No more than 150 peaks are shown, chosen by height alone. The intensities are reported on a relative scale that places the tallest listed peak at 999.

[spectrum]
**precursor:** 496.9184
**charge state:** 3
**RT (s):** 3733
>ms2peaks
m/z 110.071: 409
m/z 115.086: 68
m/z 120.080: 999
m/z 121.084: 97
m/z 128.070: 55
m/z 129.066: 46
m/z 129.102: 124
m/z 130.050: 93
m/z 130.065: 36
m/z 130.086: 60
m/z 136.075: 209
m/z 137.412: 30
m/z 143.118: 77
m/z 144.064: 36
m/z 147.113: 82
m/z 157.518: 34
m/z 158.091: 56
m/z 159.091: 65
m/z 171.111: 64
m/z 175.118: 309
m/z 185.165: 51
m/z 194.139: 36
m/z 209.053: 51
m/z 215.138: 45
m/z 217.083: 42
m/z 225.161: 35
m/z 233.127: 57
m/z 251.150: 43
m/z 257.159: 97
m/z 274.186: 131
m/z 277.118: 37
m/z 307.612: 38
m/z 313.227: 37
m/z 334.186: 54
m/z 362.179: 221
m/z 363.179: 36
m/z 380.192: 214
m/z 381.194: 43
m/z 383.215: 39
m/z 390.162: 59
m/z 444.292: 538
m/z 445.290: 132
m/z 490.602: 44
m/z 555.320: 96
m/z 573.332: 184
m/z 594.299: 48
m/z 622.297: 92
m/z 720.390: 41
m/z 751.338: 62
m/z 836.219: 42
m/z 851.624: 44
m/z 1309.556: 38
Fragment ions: 175.118: y1 +R | 274.186: y2 +V | 194.139: y3++ +L | 444.292: y4 +G | 573.332: y5 +E | 720.390: y6 +F | 380.192: b3 +ELH | 158.091: y1-NH3 | 257.159: y2-NH3 | 555.320: y5-H2O | 362.179: b3-H2O | 622.297: b5-H2O | 751.338: b6-H2O | 215.138: a2 | 143.118: internal-GL-CO | 171.111: internal-GL | 251.150: internal-LH | 277.118: internal-EF | 390.162: internal-PYE | 110.071: imm H | 120.080: imm F | 136.075: imm Y | 121.084: imm F M+1 | 363.179: b3-H2O M+1 | 381.194: b3 M+1
First choice: ELHPYEFEGLVR, 0.99
Modifications: none
Molecular formula: C69H101N17O20
Calculated mass: 1487.7409 Da
Mass error: -5.0 ppm
Explained intensity: 74%
Cleavages seen: 7 of 11
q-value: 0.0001
From protein: J domain-containing protein (NITMOv2_1492, A0A0K2GAF3)
Location: 138-149
Neutral mass: 1487.733 Da

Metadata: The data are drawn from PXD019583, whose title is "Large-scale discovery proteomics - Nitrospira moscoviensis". The sample was prepared from Nitrospira moscoviensis. The sample: run type: fraction series; strain: M-1; genome: NZ_CP011801.1; material: cells; medium: NOB mineral salts medium with nitrite; setting: membrane bioreactor, steady state; extract: soluble protein fraction, high pH reversed-phase fractionated; fraction: high pH fraction 4. The protein sample was treated with trypsin for digestion. Mass spectrometer used: Q Exactive.